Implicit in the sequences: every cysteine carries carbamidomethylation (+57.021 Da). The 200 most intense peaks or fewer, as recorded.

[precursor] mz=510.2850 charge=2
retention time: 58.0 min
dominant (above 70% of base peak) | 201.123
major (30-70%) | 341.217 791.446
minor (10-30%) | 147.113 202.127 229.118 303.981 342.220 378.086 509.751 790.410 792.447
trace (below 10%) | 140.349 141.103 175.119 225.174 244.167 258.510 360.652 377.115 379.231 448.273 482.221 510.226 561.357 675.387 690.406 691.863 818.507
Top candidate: DLTEISTLK, probability 99%
Formula: C44H78N10O17 | Matched intensity: 49% | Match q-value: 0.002 | Protein: DCC-interacting protein 13-beta (appl2, B2XCM0) | Residues: 123-131 | Order not fixed by the main ion series: D1-L2, S6-L8
Annotated peaks: 147.113 y1, 201.123 a2, 202.127 a2+i, 229.118 b2, 448.273 y4, 561.357 y5, 690.406 y6, 791.446 y7, 792.447 y7+i

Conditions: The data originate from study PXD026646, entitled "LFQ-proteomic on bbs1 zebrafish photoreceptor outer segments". Species: Danio rerio. Sample conditions: material: photoreceptor outer segments (retina); genotype: bbs1 knockout; time: adult, 5 months; extract: sucrose gradient enriched outer segments. The enzyme used for digestion was trypsin. The instrument was Q Exactive HF, and the fragmentation method was HCD.